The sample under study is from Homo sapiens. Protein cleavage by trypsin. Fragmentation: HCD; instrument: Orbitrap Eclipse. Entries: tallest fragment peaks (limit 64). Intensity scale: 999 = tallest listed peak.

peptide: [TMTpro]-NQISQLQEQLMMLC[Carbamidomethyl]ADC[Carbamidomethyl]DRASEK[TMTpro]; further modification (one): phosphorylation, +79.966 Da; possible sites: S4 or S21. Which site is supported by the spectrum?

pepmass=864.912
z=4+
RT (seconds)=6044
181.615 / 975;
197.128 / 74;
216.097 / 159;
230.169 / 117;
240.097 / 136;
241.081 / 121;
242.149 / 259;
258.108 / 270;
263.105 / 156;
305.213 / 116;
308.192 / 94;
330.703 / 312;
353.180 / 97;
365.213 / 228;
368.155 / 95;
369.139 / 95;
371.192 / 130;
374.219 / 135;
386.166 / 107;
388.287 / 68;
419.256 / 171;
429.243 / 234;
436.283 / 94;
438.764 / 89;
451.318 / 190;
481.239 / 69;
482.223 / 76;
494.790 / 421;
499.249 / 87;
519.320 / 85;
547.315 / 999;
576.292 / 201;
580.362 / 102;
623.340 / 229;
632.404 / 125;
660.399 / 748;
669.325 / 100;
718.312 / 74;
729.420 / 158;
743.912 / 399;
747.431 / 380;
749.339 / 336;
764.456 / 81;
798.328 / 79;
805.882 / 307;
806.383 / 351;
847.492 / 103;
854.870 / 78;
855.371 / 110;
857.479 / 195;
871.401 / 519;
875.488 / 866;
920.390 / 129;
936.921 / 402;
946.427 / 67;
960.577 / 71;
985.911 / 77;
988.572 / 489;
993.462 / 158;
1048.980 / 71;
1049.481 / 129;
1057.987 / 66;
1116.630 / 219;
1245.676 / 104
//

Site = S21; peptide = [TMTpro]-NQISQLQEQLMMLC[Carbamidomethyl]ADC[Carbamidomethyl]DRAS[Phospho]EK[TMTpro]. Localization to S21 is in line with b4+ at 747.431, b5+ at 875.488 and b6+ at 988.572; localization to S4 is not.

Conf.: high
Peak annotations:
mz,ion
547.315,b2+
875.488,b5+
660.399,b3+
871.401,y12-H3PO4++
988.572,b6+
936.921,y13-H3PO4++
747.431,b4+
806.383,y11-H3PO4++ isotope
749.339,y10-H3PO4++
805.882,y11-H3PO4++
258.108,internal QE
242.149,internal QI
1116.630,b7+
576.292,y7-H3PO4++
857.479,b5-H2O+
451.318,y1+
419.256,b1+
216.097,internal SQ
729.420,b4-H2O+
993.462,y14-H3PO4++
240.097,internal QE-H2O
371.192,internal LQE
920.390,y12++
632.404,a3+
305.213,intact tag
855.371,y11++ isotope
386.166,internal QEQ
1245.676,b8+
847.492,a5+
580.362,y2+
669.325,y9-H3PO4++
353.180,internal LQE-H2O
368.155,internal QEQ-H2O
438.764,y5-H3PO4++
499.249,internal QLQE
519.320,a2+
798.328,y10++
854.870,y11++
985.911,y13++
718.312,y9++
960.577,a6+